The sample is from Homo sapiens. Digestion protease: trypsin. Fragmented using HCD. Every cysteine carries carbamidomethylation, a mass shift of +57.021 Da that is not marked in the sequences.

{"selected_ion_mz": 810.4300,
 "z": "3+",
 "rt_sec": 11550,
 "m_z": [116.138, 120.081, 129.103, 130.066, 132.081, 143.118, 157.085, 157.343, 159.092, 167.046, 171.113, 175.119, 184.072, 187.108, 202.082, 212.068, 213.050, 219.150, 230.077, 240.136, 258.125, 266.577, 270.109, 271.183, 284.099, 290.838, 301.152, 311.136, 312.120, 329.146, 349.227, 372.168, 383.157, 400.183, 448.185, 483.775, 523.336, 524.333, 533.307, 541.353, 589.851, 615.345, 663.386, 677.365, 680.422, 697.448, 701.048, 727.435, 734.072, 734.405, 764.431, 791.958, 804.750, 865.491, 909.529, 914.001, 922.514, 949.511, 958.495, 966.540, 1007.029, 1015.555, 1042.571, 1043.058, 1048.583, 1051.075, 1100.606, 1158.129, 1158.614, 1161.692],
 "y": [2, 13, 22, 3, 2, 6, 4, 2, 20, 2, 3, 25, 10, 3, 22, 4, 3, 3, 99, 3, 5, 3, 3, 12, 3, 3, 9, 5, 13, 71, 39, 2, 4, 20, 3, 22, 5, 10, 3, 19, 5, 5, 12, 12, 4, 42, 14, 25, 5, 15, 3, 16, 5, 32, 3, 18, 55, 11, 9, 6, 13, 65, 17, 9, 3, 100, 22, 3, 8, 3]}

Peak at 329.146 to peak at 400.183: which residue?
It works out to 71.037, which fits alanine (A) (residue mass 71.037).

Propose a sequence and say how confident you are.
NDVAWNFEKFLVGPDGVPLRR (very high)

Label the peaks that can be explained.
immonium F 120.08
int(VA-CO) 143.12
immonium W 159.09
int(VA) 171.11
y1 175.12
a2 202.08
b2-H2O 212.07
b2-NH3 213.05
b2 230.08
int(AW) 258.13
int(GPD) 270.11
y4²⁺ 271.18
a3 301.15
b3-H2O 311.14
b3-NH3 312.12
b3 329.15
y6²⁺ 349.23
int(AWN) 372.17
b4-NH3 383.16
b4 400.18
y9²⁺ 483.78
y4-NH3 524.33
y10²⁺ 533.31
y4 541.35
y11²⁺ 589.85
y12²⁺ 663.39
y6-NH3 680.42
y6 697.45
y18³⁺ 701.05
y13²⁺ 727.44
y19³⁺ 734.07
y14²⁺ 791.96
precursor-NH3³⁺ 804.75
y15²⁺ 865.49
y8 909.53
y16-NH3²⁺ 914.00
y16²⁺ 922.51
y9 966.54
y17-NH3²⁺ 1007.03
y17²⁺ 1015.56
y18-NH3²⁺ 1042.57
y10-NH3 1048.58
y18²⁺ 1051.08
y19²⁺ 1100.61
y20²⁺ 1158.13